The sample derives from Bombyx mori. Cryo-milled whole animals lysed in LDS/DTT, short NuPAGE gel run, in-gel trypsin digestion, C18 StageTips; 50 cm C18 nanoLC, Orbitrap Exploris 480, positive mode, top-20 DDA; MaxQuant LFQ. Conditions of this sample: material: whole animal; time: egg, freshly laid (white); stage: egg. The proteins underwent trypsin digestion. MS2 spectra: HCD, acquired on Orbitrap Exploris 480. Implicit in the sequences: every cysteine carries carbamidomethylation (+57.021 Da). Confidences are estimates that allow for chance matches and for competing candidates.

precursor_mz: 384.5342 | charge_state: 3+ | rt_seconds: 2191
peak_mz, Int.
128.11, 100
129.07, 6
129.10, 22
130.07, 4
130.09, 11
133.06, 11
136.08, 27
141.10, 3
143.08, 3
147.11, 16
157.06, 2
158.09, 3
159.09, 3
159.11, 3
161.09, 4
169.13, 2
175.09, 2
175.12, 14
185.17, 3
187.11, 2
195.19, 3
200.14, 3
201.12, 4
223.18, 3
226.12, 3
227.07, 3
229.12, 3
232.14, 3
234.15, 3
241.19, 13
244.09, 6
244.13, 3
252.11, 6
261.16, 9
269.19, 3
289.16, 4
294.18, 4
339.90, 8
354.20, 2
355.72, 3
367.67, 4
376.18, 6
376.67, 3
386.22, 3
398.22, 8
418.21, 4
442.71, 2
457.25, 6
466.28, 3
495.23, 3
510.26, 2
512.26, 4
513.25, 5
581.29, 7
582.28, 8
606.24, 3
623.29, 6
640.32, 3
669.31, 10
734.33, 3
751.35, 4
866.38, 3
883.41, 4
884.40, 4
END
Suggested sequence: [+42.0106]-LIDQQNHNK
Confidence: probable, 90%
PTMs: acetylation on the N-terminus; Molecular formula: C48H78N16O17; Precursor mass error: +6.7 ppm; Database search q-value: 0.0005
Fragment matches: 128.11 (a1), 129.10 (y1-H2O), 130.09 (y1-NH3), 147.11 (y1), 201.12 (int. ID-CO), 229.12 (int. ID), 241.19 (a2), 244.09 (int. DQ), 244.13 (y2-NH3), 252.11 (int. NH), 261.16 (y2), 269.19 (b2), 376.18 (y6-NH3²⁺), 398.22 (y3), 495.23 (y4-NH3), 512.26 (y4), 623.29 (y5-NH3), 751.35 (y6-NH3), 866.38 (y7-NH3), 883.41 (y7)